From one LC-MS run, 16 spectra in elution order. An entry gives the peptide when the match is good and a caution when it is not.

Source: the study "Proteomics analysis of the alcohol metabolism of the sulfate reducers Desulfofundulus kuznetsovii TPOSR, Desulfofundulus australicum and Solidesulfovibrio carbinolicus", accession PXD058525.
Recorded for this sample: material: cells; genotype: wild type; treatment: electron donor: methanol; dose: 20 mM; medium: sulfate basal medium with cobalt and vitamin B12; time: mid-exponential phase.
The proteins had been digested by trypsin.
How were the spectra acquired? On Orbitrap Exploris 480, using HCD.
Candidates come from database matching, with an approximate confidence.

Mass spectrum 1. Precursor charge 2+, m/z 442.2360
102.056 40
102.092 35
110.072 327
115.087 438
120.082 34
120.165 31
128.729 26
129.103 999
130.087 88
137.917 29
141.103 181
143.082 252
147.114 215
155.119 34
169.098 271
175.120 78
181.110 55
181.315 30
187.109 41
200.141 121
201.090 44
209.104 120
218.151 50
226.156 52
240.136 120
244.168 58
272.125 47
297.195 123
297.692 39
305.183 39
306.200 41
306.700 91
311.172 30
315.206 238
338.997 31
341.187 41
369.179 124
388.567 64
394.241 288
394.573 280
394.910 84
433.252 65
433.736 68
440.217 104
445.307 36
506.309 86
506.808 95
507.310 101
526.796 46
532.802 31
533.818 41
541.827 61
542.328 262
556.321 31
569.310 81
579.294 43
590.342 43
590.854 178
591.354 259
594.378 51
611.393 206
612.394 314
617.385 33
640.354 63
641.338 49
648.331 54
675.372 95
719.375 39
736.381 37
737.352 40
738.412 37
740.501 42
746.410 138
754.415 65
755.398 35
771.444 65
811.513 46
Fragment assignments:
y1 +K 147.114
y2 +A 218.151
y3 +S 305.183
y6 +LQE 675.372
y7 +A 746.410
b2 +HA 209.104
b5 +LQE 579.294
b7 +SA 737.352
b7++ 369.179
y1-H2O 129.103
y1-NH3 130.087
y2-H2O 200.141
a2 181.110
immonium E 102.056
immonium H 110.072
Matches:
1. HALQESAK [65%]
2. anything else [35%]
Observed mass: 882.457 Da
Probable second peptide in the scan: AAPAAEAKPAKPAK (3+, m/z 440.93): b2 143.082, b3 240.136, b4 311.172, y3 315.206, y6 611.393

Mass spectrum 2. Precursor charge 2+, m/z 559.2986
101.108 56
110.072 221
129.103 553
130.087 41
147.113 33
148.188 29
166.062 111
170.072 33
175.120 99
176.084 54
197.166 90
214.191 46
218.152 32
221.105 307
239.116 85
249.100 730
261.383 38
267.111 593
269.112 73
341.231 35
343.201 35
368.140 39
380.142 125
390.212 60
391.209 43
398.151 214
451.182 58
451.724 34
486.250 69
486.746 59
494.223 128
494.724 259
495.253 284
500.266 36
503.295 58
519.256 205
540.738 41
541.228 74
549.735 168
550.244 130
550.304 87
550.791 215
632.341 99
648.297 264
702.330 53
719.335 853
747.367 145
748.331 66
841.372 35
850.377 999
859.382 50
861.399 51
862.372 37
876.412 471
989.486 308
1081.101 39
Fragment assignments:
y1 +K 147.113
y4 +AER 503.295
y5 +E 632.341
y6 +D 747.367
y7 +E 876.412
y8 +I 989.486
y8++ 495.253
b4 486.250
y1-H2O 129.103
y1-NH3 130.087
y7-NH3 859.382
a1 101.108
a2 214.191
parent-NH3++ 550.791
Matches:
1. KIEDEAERK [98%]
PTMs: none | Observed mass: 1116.583 Da | Residues the ladder does not order: A6-R8
Probable second peptide in the scan: EHMAEENTR (2+, m/z 558.74): y1 175.120, b2 267.111, y3 390.212, b3 398.151, y4 519.256, y5 648.297, y6 719.335, y7 850.377

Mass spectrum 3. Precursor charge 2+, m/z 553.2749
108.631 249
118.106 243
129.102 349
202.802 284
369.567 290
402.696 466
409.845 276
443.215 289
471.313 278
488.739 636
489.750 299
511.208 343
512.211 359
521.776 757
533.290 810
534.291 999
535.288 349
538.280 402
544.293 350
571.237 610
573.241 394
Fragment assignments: none made
Matches: no peptide assigned
Observed mass: 1104.535 Da

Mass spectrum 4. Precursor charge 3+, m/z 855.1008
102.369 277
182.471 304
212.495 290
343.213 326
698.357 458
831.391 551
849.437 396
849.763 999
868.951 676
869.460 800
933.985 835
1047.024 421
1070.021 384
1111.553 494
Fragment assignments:
y3 +PAR 343.213
y6 +PEE 698.357
b15++ 868.951
parent-NH3+++ 849.437
b15++ M+1 869.460
Matches:
1. KAARPHLEHQRPAEDEPEEPAR [60%]
2. anything else [40%]
Observed mass: 2562.281 Da

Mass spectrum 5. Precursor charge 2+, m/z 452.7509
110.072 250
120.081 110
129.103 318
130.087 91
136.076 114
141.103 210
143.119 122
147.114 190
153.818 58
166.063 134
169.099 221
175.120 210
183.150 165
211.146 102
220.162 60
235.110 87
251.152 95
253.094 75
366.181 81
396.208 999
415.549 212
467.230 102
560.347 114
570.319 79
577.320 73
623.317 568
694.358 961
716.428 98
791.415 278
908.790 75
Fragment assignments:
y1 +R 175.120
y3 +YE 467.230
y5 +GV 623.317
y6 +A 694.358
y7 +P 791.415
y7++ 396.208
b2 +LP 211.146
a2 183.150
int PA-CO 141.103
int PA 169.099
immonium Y 136.076
Matches:
1. LPAGVYER [90%]
PTMs: none | Observed mass: 903.487 Da | Residues the ladder does not order: G4-V5, Y6-E7

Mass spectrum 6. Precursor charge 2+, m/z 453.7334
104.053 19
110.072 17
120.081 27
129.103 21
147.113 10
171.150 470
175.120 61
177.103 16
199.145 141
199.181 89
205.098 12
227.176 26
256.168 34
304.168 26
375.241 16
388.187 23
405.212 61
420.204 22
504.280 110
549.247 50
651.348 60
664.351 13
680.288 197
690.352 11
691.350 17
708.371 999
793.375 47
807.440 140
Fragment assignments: none made
Matches: unknown
Observed mass: 905.452 Da
A peptide near this m/z would explain some peaks: VVGFVTER (2+, m/z 453.76): y1 175.120, b2 199.145, b3 256.168, y3 405.212, y4 504.280, y5 651.348, y6 708.371, y7 807.440

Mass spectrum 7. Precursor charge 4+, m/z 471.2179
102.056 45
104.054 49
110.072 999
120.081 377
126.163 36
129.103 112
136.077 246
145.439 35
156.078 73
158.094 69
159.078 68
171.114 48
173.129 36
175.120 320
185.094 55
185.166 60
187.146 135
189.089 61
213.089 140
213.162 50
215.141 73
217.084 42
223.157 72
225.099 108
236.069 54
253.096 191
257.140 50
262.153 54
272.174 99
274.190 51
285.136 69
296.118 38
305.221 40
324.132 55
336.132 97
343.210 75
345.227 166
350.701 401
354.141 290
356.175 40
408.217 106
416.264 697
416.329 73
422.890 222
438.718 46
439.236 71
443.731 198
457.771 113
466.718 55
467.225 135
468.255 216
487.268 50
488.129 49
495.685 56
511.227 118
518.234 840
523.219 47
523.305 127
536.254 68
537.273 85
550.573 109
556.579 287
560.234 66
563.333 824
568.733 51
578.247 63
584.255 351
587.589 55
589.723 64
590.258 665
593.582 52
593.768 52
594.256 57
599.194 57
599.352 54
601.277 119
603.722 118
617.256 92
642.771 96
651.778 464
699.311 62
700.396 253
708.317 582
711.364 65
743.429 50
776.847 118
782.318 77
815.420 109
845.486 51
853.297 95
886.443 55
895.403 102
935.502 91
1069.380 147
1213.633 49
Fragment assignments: none made
Matches: unidentified
Observed mass: 1880.842 Da

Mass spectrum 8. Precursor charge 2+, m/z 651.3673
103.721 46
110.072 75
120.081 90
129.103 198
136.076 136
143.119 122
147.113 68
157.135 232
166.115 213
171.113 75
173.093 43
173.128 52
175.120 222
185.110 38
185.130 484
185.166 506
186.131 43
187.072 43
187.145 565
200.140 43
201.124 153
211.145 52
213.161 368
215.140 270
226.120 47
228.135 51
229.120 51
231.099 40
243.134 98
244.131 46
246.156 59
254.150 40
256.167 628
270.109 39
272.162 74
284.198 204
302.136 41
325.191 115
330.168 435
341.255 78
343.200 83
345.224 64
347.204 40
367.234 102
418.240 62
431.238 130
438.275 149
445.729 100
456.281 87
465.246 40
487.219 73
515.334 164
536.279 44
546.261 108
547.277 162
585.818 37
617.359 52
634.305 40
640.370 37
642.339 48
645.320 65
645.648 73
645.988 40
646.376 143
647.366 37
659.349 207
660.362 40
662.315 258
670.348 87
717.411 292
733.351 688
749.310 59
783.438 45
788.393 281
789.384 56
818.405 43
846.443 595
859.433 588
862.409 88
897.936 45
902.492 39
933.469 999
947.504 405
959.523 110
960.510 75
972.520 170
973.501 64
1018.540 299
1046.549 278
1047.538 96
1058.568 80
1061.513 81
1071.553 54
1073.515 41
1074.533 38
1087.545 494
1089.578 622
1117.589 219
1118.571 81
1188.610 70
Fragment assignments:
y1 +R 175.120
y3 +AT 347.204
y4 +A 418.240
y5 +E 547.277
y6 +D 662.315
y7 +A 733.351
y8 +L 846.443
y9 +S 933.469
y10 +L 1046.549
y11 +A 1117.589
y12 +A 1188.610
b2 +LA 185.130
b3 +A 256.167
b5 +LS 456.281
y12-H2O++ 585.818
b5-H2O 438.275
a2 157.135
parent-H2O++ 642.339
int AAT-H2O 226.120
int AAT 244.131
int ALS-H2O 254.150
int ALS 272.162
int AALS 343.200
Matches:
1. LAALSLADEAATR [90%]
PTMs: none | Observed mass: 1300.720 Da | Residues the ladder does not order: A11-T12

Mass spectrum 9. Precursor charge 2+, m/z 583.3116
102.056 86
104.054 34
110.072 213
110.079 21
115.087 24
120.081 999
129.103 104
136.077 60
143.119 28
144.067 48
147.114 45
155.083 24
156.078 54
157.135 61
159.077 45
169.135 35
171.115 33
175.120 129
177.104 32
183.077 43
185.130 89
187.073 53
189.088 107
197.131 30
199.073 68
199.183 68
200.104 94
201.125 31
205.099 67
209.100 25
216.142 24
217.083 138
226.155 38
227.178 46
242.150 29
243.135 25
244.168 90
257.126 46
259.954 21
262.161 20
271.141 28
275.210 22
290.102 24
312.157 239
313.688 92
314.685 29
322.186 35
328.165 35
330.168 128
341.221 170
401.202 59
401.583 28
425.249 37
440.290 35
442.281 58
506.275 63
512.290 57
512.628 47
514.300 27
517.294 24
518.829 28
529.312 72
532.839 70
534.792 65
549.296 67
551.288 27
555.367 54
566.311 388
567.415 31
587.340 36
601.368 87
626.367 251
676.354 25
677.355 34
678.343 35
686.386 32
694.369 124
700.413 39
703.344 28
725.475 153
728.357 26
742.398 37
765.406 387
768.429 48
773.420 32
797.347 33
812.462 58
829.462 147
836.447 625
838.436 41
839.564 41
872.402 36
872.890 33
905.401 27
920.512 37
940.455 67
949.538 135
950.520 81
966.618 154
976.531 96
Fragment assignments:
y1 +R 175.120
y2 +F 322.186
y4 +PF 566.311
y5 +Q 694.369
y6 +A 765.406
y7 +A 836.447
y8 +I 949.538
b2 +DT 217.083
b3 +I 330.168
b4 +A 401.202
b2-H2O 199.073
b3-H2O 312.157
a2 189.088
int IA-CO 157.135
int IA 185.130
int AAQ 271.141
immonium F 120.081
Matches:
1. DTIAAQPFFR [90%]
PTMs: none | Observed mass: 1164.609 Da | Residues the ladder does not order: D1-T2, P7-F8
Probable second peptide in the scan: AQGAIGLIGPLR (2+, m/z 583.36): b2 200.104, b3 257.126, b4 328.165, y4 442.281, y5 555.367, y10 966.618

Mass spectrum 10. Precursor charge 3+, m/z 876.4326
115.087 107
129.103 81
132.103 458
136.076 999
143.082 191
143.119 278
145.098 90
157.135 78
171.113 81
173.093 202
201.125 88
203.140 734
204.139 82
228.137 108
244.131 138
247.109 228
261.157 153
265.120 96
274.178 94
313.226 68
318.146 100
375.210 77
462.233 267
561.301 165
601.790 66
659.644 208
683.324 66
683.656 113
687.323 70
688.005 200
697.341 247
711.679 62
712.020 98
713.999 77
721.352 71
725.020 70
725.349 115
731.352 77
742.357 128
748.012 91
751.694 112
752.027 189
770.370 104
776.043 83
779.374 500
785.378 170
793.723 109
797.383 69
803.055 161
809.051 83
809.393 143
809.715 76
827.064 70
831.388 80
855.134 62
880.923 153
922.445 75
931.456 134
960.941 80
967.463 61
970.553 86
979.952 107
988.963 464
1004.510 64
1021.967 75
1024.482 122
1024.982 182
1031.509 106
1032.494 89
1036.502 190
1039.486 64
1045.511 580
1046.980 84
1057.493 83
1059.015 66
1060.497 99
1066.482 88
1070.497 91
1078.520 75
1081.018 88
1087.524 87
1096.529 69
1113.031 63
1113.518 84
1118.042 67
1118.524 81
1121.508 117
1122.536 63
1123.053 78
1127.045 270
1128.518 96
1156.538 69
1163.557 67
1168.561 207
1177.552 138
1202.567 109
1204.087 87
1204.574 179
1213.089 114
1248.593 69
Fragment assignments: none made
Matches: no peptide assigned
Observed mass: 2626.276 Da

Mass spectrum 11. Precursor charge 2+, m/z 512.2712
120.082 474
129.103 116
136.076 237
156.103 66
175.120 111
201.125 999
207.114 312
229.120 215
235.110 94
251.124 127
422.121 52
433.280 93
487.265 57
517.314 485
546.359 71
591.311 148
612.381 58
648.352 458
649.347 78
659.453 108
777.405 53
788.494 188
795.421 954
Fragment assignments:
y1 +R 175.120
y4 +TQL 517.314
y5 +M 648.352
y6 +F 795.421
b2 +DI 229.120
y6-H2O 777.405
a2 201.125
immonium F 120.082
Matches:
1. DIFMTQLR [80%]
2. anything else [20%]
Observed mass: 1022.528 Da

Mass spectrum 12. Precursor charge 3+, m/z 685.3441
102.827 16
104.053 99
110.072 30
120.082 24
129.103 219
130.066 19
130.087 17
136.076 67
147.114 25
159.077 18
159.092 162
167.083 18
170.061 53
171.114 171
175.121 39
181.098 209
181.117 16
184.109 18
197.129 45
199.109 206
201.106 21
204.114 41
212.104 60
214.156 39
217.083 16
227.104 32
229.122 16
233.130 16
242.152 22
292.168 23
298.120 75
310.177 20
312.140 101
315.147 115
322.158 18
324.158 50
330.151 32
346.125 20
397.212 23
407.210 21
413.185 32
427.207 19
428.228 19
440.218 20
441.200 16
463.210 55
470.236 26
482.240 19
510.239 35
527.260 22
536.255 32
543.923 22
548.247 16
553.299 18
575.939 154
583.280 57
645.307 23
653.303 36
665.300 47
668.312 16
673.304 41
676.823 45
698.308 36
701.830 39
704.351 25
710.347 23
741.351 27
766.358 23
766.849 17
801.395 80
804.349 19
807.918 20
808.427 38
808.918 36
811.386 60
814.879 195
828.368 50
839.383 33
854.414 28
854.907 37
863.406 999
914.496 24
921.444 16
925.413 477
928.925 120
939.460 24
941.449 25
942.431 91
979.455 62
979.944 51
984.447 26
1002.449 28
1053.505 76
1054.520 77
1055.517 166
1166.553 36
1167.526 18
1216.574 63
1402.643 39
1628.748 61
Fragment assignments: none made
Matches: not identified
Observed mass: 2053.010 Da

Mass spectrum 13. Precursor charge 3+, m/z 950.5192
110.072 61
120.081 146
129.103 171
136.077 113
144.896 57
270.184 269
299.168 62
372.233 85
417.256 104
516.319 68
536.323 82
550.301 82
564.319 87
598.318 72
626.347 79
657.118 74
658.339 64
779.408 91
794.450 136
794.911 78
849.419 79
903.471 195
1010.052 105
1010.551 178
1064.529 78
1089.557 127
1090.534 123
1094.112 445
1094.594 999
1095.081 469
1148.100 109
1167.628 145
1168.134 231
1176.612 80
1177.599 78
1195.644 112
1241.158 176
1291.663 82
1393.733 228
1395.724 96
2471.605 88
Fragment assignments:
y13 1195.644
y13++ 598.318
y15 +PT 1393.733
y24++ 1167.628
y25++ +F 1241.158
b3 +VGI 270.184
b5 +VF 516.319
b20++ 1010.052
y13-H2O 1177.599
a2 129.103
immonium F 120.081
b20++ M+1 1010.551
y24++ M+1 1168.134
Matches:
1. VGIVFFPAPADLTKPTPPAVGDAVAEAAK [60%]
2. anything else [40%]
Observed mass: 2848.536 Da

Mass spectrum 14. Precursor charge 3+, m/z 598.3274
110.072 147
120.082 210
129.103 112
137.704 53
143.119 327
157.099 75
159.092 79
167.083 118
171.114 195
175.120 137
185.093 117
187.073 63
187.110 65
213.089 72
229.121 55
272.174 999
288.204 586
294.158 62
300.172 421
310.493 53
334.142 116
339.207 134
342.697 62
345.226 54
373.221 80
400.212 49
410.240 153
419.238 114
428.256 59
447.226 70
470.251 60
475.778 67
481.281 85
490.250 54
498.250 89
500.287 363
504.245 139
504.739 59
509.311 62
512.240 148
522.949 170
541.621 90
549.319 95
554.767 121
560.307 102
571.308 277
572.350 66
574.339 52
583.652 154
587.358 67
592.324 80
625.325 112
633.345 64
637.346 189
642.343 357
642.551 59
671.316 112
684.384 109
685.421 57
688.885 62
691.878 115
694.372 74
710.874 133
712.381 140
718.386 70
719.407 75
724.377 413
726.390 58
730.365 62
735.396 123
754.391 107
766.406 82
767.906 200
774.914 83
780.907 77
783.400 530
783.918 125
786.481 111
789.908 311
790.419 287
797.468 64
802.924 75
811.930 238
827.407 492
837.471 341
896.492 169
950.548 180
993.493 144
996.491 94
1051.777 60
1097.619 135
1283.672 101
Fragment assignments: none made
Matches: unidentified
Observed mass: 1791.960 Da
A peptide near this m/z would explain some peaks: GVHGFTLDPSVGEFLLSHPDIR (4+, m/z 599.07): b2 157.099, y1 175.120, y2 288.204, b3 294.158, b5 498.250, y4 500.287, y5 637.346, b7 712.381, y6 724.377, b8 827.407, y8 950.548, y11 1283.672

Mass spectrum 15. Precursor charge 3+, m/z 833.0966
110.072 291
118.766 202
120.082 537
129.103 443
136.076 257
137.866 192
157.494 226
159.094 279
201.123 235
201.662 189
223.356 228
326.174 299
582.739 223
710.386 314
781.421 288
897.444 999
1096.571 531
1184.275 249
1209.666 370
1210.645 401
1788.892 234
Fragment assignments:
y5 710.386
y6 +A 781.421
y9 +DSL 1096.571
y10 +L 1209.666
b8 897.444
y1-H2O 129.103
b6-NH3++ 326.174
int SL 201.123
immonium F 120.082
immonium Y 136.076
immonium W 159.094
Matches:
1. ALEKEPDNPFFLDSLAWTLYK [90%]
PTMs: none | Observed mass: 2496.268 Da | Residues the ladder does not order: A1-N8, P9-F11, D13-L15, W17-K21

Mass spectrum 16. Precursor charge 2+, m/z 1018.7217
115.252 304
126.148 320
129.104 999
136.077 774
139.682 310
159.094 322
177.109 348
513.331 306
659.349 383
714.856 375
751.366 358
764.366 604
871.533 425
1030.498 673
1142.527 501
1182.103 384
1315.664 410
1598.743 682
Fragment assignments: none made
Matches: no reliable match
Observed mass: 2035.429 Da